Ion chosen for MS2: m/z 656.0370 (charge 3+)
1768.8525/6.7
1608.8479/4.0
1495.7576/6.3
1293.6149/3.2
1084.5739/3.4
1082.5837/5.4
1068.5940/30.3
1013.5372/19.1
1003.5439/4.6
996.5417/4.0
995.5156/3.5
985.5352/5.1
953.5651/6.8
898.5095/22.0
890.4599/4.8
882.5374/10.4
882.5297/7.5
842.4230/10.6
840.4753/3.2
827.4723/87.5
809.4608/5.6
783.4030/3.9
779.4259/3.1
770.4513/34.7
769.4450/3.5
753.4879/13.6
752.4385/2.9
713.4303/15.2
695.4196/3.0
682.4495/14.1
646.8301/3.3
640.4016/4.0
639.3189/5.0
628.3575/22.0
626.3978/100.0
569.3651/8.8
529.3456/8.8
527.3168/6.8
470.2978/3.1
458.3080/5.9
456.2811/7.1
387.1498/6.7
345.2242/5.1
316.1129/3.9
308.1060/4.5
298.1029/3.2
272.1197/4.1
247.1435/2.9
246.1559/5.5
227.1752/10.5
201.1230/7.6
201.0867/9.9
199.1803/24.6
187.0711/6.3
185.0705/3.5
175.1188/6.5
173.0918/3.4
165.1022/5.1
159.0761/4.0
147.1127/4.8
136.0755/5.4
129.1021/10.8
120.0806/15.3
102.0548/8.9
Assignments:
- 175.12: y1
- 246.16: y2
- 345.22: y3
- 458.31: y4
- 529.35: y5
- 626.40: y6
- 713.43: y7
- 770.45: y8
- 827.47: y9
- 898.51: y10
- 1013.54: y11
- 1084.57: y12
- 227.18: b2
- 470.30: b4
- 569.37: b5
- 682.45: b6
- 753.49: b7
- 882.53: b8
- 953.57: b9
- 1068.59: b10
- 695.42: y7-H2O
- 752.44: y8-H2O
- 809.46: y9-H2O
- 199.18: a2
- 159.08: int. AD-CO
- 173.09: int. AE-CO
- 187.07: int. AD
- 201.09: int. AE
- 298.10: int. EAD-H2O
- 316.11: int. EAD
- 387.15: int. AEAD
- 456.28: int. IKDV
- 102.05: immonium E
First choice: LIKDVIAEADAGGSPALVAR
Reliability: 99%
Chemical formula: C86H148N24O28
Theoretical neutral mass: 1965.0895 Da
Order not shown by the fragments: K3-D4

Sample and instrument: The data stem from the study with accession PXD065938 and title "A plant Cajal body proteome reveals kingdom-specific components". The sample material stems from Nicotiana benthamiana. Experimental condition: material: leaf nuclear fractions and isolated Cajal bodies; extract: fluorescence-activated sorted nuclei and particles, crosslink reversed; method: label-free, Orbitrap Exploris 480, top20 HCD; pooled peak list. Protein digestion was performed with trypsin. Note that fragments of known charge are reported as if singly charged.